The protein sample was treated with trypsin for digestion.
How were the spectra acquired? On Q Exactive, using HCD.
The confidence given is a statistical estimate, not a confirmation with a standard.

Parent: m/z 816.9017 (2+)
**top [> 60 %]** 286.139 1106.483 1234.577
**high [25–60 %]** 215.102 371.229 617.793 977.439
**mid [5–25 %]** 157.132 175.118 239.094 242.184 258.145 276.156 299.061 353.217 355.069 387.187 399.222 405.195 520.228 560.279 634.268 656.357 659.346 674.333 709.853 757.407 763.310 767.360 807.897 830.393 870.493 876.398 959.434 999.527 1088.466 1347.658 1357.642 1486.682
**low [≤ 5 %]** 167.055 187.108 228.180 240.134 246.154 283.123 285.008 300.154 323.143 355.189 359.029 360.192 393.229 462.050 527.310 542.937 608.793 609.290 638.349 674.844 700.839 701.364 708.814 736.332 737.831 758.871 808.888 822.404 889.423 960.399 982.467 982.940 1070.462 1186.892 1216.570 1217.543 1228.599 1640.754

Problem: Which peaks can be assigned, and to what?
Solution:
ion	m/z
y2 +EK	276.16
y3 +E	405.20
y4 +D	520.23
y5 +N	634.27
y6 +E	763.31
y7 +L	876.40
y8 +T	977.44
y9 +E	1106.48
y10 +K	1234.58
y10(2+)	617.79
y11 +I	1347.66
y11(2+)	674.33
y12(2+) +A	709.85
y13(2+) +D	767.36
b2 +VD	215.10
b3 +A	286.14
b4 +I	399.22
b5 +K	527.31
b6 +E	656.36
b7 +T	757.41
b8 +L	870.49
b9 +E	999.53
b11 +ND	1228.60
b12 +E	1357.64
b13 +E	1486.68
y3-H2O	387.19
y8-H2O	959.43
y8-NH3	960.40
y9-H2O	1088.47
y10-H2O	1216.57
y10-NH3	1217.54
y10-H2O(2+)	608.79
y12-H2O(2+)	700.84
b6-H2O	638.35
a2	187.11
a3	258.15
a4	371.23
precursor-H2O(2+)	807.90
int(IK)	242.18
int(DAI)	300.15
y10-H2O(2+) isotope	609.29

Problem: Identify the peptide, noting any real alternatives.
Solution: VDAIKETLENDEEK
How sure: very strong, 99%

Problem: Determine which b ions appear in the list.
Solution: b2, b3, b4, b5, b6, b7, b8, b9, b11, b12 and b13.

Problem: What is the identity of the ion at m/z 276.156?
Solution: m/z 276.156 is due to y2, that is, the last 2 residues (EK), charge 1+.